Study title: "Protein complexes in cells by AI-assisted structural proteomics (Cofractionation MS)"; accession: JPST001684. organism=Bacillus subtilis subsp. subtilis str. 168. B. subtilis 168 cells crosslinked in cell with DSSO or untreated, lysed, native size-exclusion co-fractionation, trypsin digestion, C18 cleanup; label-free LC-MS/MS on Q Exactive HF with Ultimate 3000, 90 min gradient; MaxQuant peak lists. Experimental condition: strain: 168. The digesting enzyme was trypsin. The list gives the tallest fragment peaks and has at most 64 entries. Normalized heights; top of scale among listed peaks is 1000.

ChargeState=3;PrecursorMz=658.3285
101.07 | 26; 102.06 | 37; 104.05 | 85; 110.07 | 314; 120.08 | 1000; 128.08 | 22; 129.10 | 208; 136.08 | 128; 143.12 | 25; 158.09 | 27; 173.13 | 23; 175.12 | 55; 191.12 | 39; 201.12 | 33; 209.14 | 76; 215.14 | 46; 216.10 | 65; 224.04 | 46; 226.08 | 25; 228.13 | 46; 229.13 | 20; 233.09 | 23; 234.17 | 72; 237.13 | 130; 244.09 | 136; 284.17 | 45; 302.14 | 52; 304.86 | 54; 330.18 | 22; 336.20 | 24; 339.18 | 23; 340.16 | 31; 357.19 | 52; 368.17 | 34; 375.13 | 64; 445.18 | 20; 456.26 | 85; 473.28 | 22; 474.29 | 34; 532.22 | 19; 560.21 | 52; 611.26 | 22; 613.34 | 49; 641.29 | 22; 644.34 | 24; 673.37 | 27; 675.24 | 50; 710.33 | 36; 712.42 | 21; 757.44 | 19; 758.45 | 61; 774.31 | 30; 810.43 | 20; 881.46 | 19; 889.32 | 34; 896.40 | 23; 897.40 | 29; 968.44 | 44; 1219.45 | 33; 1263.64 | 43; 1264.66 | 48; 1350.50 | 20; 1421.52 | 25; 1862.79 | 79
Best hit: NEMVHVPDGIAHFLEHK
Chance of being right: 99%
Modifications: none | Monoisotopic mass: 1971.9625 Da | Precursor error: +0.6 ppm | Cleavages seen: 8 of 16 | Protein's organism: Bacillus subtilis | Measured neutral mass: 1971.964 Da | Residues whose order the peaks leave open: N1-E2, V4-H5, P7-I10, F13-E15, H16-K17
Peak annotations:
mz,ion
284.17,y2
673.37,y5
810.43,y6
881.46,y7
1263.64,y11
244.09,b2
375.13,b3
611.26,b5
710.33,b6
129.10,y1-H2O
226.08,b2-H2O
216.10,a2
209.14,internal VH-CO
237.13,internal VH
336.20,internal VHV
368.17,internal MVH
102.06,E immonium
104.05,M immonium
110.07,H immonium
120.08,F immonium